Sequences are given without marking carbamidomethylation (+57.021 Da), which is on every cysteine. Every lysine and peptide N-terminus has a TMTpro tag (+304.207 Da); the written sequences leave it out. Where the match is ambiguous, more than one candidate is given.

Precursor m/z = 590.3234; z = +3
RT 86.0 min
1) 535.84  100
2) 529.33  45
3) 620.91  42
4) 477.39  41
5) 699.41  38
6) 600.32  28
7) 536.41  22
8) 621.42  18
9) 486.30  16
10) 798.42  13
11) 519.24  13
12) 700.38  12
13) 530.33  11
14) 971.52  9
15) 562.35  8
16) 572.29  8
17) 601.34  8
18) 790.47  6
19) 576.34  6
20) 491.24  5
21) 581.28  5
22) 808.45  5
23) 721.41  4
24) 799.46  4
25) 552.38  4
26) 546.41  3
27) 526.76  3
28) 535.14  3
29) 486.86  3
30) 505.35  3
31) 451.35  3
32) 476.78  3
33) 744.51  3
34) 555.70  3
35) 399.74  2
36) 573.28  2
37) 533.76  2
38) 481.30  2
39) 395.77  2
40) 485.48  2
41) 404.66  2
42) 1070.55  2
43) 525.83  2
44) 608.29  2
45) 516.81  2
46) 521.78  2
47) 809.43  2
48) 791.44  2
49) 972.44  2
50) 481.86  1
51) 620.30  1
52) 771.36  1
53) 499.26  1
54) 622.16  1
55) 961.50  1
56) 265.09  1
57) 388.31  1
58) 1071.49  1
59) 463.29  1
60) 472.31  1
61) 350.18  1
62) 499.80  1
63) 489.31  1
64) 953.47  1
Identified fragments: y4 (529.33), y5 (600.32), y6 (699.41), y7 (798.42), y7^2+ (399.74), y8 (961.50), y8^2+ (481.30), y10^2+ (581.28), b4 (721.41), b5 (808.45), b6 (971.52), b6^2+ (486.30), b7 (1070.55), b7^2+ (535.84), b9^2+ (620.91), y10-18^2+ (572.29), b5-18 (790.47), b6-18^2+ (477.39), b7-18^2+ (526.76), b8-18^2+ (576.34), a2 (451.35), y4 13C (530.33), y5 13C (601.34), y6 13C (700.38), b5-18 13C (791.44), y7 13C (799.46), b5 13C (809.43), b6 13C (972.44), b7 13C (1071.49)
Candidates, best first:
  SSELSYVVAPWAR (near certain)
Modified residues: only the fixed ones
Bonds covered: 7 of 12
From protein: N-acetyltransferase domain-containing protein (KY5_1342c, A0A291Q3M1)
Organism: Streptomyces formicae
Neutral mass: 1767.948 Da

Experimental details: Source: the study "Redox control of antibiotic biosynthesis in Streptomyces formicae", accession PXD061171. The material is from Streptomyces formicae. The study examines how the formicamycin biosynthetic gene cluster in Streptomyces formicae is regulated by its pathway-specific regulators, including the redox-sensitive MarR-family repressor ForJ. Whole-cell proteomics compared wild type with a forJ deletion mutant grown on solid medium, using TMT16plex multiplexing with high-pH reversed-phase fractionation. Sample conditions: material: whole-cell biomass; medium: SFM agar; time: 5 days growth. Protein digestion was performed with trypsin. Instrument and fragmentation method: Orbitrap Eclipse, CID. Fragment tolerance: 0.5 m/z.